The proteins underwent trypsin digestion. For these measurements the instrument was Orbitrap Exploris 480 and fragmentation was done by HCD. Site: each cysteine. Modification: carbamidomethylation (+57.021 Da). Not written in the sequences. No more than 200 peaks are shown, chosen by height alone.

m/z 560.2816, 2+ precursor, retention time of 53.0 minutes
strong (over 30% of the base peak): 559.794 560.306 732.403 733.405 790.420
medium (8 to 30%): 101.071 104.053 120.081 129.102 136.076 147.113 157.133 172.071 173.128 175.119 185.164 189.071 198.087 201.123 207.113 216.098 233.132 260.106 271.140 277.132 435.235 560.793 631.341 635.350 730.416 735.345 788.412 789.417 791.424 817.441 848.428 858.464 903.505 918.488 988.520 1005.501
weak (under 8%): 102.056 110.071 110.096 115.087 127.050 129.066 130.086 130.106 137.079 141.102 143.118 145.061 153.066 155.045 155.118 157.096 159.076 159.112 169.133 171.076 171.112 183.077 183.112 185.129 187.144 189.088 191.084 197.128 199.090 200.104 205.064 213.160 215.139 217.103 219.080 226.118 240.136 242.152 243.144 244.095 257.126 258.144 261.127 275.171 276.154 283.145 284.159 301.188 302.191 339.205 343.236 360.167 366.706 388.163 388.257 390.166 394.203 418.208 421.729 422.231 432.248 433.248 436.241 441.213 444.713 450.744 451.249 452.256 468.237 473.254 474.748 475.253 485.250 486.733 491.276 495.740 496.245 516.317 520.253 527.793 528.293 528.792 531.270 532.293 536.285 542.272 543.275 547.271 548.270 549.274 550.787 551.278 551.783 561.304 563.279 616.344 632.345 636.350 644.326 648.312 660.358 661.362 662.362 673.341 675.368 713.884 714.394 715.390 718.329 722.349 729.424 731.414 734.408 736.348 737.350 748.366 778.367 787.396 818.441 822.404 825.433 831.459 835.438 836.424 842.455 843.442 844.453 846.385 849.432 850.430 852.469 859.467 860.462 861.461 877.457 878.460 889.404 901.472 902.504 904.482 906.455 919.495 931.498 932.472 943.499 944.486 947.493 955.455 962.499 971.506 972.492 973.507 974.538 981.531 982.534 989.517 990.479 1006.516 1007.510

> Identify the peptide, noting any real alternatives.
MGAQPSLPYR 90%

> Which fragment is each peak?
732.403 [y_6], 733.405 [y_6 13C], 101.071 [imm. Q], 189.071 [b_2], 260.106 [b_3], 435.235 [y_3], 104.053 [imm. M], 175.119 [y_1], 136.076 [imm. Y], 988.520 [y_9], 635.350 [y_5], 388.163 [b_4], 421.729 [y_7-H2O++], 843.442 [y_7-NH3], 860.462 [y_7], 366.706 [y_6++], 257.126 [internal GAQ], 551.278 [prec-H2O++], 842.455 [y_7-H2O], 989.517 [y_9 13C], 418.208 [y_3-NH3], 551.783 [prec-H2O++ 13C], 844.453 [y_7-NH3 13C], 360.167 [a_4], 931.498 [y_8], 422.231 [y_7-H2O++ 13C], 734.408 [y_6 13C2], 137.079 [imm. Y 13C], 861.461 [y_7 13C], 436.241 [y_3 13C], 636.350 [y_5 13C]
Looks chimeric with: GNVLSQDMVR [z=2] - 172.071 [b_2], 271.140 [b_3], 520.253 [y_4], 648.312 [y_5], 735.345 [y_6], 848.428 [y_7], 947.493 [y_8]